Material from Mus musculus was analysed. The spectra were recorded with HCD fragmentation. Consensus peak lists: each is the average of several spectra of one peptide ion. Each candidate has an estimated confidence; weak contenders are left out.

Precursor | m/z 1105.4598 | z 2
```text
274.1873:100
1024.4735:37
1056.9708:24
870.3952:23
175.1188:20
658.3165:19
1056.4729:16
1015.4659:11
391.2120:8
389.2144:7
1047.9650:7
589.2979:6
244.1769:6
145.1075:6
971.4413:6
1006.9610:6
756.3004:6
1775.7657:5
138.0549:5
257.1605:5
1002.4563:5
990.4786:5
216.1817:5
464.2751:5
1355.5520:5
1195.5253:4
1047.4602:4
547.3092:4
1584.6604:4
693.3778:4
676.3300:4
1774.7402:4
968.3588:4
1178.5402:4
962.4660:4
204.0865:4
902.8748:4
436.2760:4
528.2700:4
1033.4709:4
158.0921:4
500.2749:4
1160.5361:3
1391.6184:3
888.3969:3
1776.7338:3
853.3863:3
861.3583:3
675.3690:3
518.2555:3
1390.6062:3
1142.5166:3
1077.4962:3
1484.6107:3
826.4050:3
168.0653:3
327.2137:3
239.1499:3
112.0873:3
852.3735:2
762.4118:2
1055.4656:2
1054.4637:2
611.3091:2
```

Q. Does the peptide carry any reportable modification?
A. Yes, namely an iTRAQ 4-plex tag on the N-terminus, oxidation on M2, carbamidomethylation on C6 and phosphorylation on S12.

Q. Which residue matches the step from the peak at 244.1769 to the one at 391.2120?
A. Peak-to-peak difference 147.0351; matches methionine (M) with oxidation, residue mass 147.0354.

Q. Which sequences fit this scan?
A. [iTRAQ4plex]-VM[Oxidation]HTQC[Carbamidomethyl]HSTPDS[Phospho]AEDVR
ID confidence: 95%
Alternative assignments: nothing close

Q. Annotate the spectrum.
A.
274.1873,y2
1056.9708,precursor-H3PO4^2 M+1
870.3952,y8-H3PO4
175.1188,y1
658.3165,y6-H3PO4
1056.4729,precursor-H3PO4^2
391.2120,b2
389.2144,y3
589.2979,y5
244.1769,b1
145.1075,cleaved tag
971.4413,y9-H3PO4
257.1605,y2-NH3
990.4786,b7-CH4SO
216.1817,a1
464.2751,b3-CH4SO
1355.5520,y12-H3PO4
1195.5253,y11-H3PO4
1584.6604,y14-H3PO4
693.3778,b5-CH4SO
968.3588,y8
1178.5402,b9-CH4SO
528.2700,b3
158.0921,y1-NH3
500.2749,a3
861.3583,y15-H3PO4^2
518.2555,y4
1077.4962,b8-CH4SO
327.2137,b2-CH4SO
112.0873,imm R-NH3
1055.4656,b7 M+1
1054.4637,b7
611.3091,b4-H2O

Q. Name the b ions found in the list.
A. b1, b2, b3 and b7.

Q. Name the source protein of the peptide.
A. Alpha-2-HS-glycoprotein (Ahsg, P29699), residues 127 to 143.

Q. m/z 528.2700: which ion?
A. The peak at m/z 528.2700 is assigned to b3, which represents the first 3 residues (VMH), charge 1+.

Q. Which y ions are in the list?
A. y1, y2, y3, y4, y5 and y8.